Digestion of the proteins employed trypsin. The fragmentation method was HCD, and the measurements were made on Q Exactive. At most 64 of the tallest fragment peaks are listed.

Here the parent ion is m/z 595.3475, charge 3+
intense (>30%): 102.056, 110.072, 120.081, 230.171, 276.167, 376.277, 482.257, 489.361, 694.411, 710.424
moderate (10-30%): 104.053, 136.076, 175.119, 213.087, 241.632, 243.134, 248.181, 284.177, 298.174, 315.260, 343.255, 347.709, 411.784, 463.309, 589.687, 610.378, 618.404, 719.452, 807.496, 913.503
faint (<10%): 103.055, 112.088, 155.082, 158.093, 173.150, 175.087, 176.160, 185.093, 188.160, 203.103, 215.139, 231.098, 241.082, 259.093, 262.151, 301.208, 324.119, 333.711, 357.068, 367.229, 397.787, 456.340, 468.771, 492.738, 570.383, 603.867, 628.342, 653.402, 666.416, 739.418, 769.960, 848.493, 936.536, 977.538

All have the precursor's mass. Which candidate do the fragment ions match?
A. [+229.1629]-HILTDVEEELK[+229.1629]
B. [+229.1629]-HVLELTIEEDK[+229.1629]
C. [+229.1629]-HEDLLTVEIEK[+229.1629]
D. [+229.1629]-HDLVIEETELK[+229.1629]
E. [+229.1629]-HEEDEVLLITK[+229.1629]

Option D: [+229.1629]-HDLVIEETELK[+229.1629].

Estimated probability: 0.99
Explained peaks:
m/z 376.277: y1
m/z 489.361: y2
m/z 618.404: y3
m/z 719.452: y4
m/z 848.493: y5
m/z 977.538: y6
m/z 367.229: b1
m/z 482.257: b2
m/z 241.632: b2^2
m/z 298.174: b3^2
m/z 694.411: b4
m/z 347.709: b4^2
m/z 807.496: b5
m/z 936.536: b6
m/z 468.771: b6^2
m/z 666.416: a4
m/z 102.056: E immonium
m/z 110.072: H immonium
m/z 230.171: whole tag